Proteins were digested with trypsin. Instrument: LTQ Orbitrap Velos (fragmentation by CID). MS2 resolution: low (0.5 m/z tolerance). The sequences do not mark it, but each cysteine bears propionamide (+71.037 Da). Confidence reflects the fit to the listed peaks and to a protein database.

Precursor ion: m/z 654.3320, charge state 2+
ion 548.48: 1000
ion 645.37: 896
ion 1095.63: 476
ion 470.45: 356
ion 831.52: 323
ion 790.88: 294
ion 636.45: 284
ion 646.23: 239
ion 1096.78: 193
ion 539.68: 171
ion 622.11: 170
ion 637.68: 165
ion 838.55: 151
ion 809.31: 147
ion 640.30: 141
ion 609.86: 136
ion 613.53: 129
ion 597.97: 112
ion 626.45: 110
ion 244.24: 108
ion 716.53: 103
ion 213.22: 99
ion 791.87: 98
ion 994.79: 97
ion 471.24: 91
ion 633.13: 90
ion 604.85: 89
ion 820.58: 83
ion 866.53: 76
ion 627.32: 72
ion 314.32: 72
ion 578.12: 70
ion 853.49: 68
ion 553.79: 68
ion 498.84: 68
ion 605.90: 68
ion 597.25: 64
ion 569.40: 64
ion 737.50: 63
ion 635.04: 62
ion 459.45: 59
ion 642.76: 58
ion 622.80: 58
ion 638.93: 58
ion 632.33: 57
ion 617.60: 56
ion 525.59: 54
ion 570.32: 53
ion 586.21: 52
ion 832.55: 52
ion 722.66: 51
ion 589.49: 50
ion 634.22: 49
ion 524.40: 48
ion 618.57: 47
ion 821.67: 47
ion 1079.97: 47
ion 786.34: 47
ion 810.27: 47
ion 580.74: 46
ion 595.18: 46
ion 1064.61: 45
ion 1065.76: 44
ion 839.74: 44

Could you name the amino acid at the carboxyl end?
K, lysine.

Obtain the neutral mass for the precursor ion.
Multiplying (m/z − 1.00728) by 2 gives a neutral mass of 1306.649 Da.

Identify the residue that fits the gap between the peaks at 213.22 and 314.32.
With a residue mass of 101.05, threonine (T) matches the gap of 101.10.

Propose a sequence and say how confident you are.
LVTYDM(ox)VPEPK, probability 99%

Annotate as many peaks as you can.
mz,ion
548.48,y9++
645.37,p-H2O++
1095.63,y9
470.45,y4
831.52,y7
1096.78,y9 13C
838.55,b7
597.97,y10++
244.24,y2
716.53,y6
213.22,b2
820.58,b7-H2O
314.32,b3
569.40,y5
459.45,b4-H2O
832.55,y7 13C
821.67,b7-H2O 13C
1064.61,b9
839.74,b7 13C

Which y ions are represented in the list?
y2, y4, y5, y6, y7, y9 and y10.